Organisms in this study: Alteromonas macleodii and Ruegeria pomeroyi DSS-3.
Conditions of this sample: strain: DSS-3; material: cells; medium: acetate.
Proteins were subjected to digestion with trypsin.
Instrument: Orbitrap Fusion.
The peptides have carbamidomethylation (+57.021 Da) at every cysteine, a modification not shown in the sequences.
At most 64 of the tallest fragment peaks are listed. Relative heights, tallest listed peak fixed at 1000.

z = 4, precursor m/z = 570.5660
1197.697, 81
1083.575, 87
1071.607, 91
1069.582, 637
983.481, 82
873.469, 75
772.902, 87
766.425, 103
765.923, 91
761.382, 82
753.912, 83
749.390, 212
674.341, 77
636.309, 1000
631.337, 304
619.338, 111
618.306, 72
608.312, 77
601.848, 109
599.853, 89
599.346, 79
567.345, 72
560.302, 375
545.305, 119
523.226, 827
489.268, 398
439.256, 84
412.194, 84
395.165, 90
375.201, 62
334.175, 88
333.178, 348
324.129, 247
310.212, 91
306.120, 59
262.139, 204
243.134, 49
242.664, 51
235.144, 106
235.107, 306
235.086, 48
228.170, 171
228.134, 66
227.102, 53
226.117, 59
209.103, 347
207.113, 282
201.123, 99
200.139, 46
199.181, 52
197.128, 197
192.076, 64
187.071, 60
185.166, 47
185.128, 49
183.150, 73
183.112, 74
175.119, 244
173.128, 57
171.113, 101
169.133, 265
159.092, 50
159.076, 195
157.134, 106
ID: AHDAQLIAYVKPVLEAAGVADK, probability 99%
Theoretical neutral mass: 2278.2321 Da
Matched intensity: 79%
Bonds covered: 15 of 21
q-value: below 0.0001
From protein: Isocitrate dehydrogenase [NADP] (icd, Q5LKR6)
Taxon: Ruegeria pomeroyi
Observed mass: 2278.235 Da
Assigned peaks: 636.31 b6 | 523.23 b5 | 1069.58 y11 | 489.27 y5 | 560.30 y6 | 333.18 y3 | 209.10 b2 | 235.11 int AY | 631.34 y7 | 207.11 int AY-28 | 169.13 int PV-28 | 324.13 b3 | 749.39 b7 | 262.14 y2 | 197.13 int PV | 159.08 int DA-28 | 228.17 int VK | 157.13 int IA-28 | 766.43 y15^2 isotope | 171.11 int VA | 310.21 int PVL | 765.92 y15^2 | 395.17 b4 | 599.85 y12^2 isotope | 334.18 int AYV | 439.26 int PVLE | 983.48 b9 | 1197.70 y12 | 599.35 y12^2 | 608.31 a6 | 873.47 y9 | 618.31 b6-18 | 228.13 int AGV | 375.20 b7^2 | 187.07 int DA | 306.12 b3-18 | 185.13 int IA | 243.13 int LE